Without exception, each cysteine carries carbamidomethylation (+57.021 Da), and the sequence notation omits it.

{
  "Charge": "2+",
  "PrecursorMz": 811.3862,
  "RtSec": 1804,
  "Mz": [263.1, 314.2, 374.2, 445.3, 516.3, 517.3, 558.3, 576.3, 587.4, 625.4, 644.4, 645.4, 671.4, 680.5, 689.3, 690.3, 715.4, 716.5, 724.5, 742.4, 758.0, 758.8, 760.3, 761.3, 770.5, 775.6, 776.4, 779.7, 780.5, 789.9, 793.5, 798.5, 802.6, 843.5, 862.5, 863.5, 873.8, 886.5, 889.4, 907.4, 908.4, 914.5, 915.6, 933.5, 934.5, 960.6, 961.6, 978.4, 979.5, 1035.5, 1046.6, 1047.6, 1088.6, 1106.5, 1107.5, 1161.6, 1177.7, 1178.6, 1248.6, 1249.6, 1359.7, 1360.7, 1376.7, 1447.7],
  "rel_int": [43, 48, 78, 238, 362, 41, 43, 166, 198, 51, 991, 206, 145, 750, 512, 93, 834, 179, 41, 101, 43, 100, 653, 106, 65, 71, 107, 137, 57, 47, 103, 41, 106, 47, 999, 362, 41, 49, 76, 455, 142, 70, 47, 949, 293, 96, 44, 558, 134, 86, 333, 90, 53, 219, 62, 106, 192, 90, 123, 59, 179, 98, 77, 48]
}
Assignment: M[Oxidation]DPTDLAFAGAAAQAR [99%]
Error: +0.8 ppm | Explained intensity: 90% | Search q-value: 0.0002 | Protein match: Putative amidase AmiB2 (amiB2, P9WQ97) | Position in protein: 1-16 | Protein's organism: Mycobacterium tuberculosis | Order not fixed by the main ion series: M1-D2, P3-T4
Identified fragments:
| m/z | ion |
|---|---|
| 263.1 | b2 |
| 374.2 | y3 |
| 445.3 | y4 |
| 516.3 | y5 |
| 517.3 | y5 13C |
| 558.3 | b5-H2O |
| 576.3 | b5 |
| 587.4 | y6 |
| 644.4 | y7 |
| 645.4 | y7 13C |
| 671.4 | b6-H2O or y14-H2O²⁺ |
| 680.5 | y14²⁺ |
| 689.3 | b6 |
| 690.3 | b6 13C |
| 715.4 | y8 |
| 716.5 | y8 13C |
| 742.4 | b7-H2O |
| 760.3 | b7 |
| 761.3 | b7 13C |
| 802.6 | precursor-H2O²⁺ |
| 862.5 | y9 |
| 863.5 | y9 13C |
| 889.4 | b8-H2O |
| 907.4 | b8 |
| 908.4 | b8 13C |
| 933.5 | y10 |
| 934.5 | y10 13C |
| 978.4 | b9 |
| 979.5 | b9 13C |
| 1035.5 | b10 |
| 1046.6 | y11 |
| 1047.6 | y11 13C |
| 1088.6 | b11-H2O |
| 1106.5 | b11 |
| 1107.5 | b11 13C |
| 1161.6 | y12 |
| 1177.7 | b12 |
| 1178.6 | b12 13C |
| 1248.6 | b13 |
| 1249.6 | b13 13C |
| 1359.7 | y14 |
| 1360.7 | y14 13C |
| 1376.7 | b14 |
| 1447.7 | b15 |

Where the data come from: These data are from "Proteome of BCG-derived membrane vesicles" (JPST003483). Sample origin: Mycobacterium tuberculosis variant bovis BCG. Sample details: strain: BCG; material: membrane vesicles; extract: SDS-PAGE in-gel tryptic digest. Cleavage enzyme: trypsin. Instrument of acquisition: LTQ Orbitrap Velos Pro. Fragment masses are of low resolution, good to about 0.5 m/z.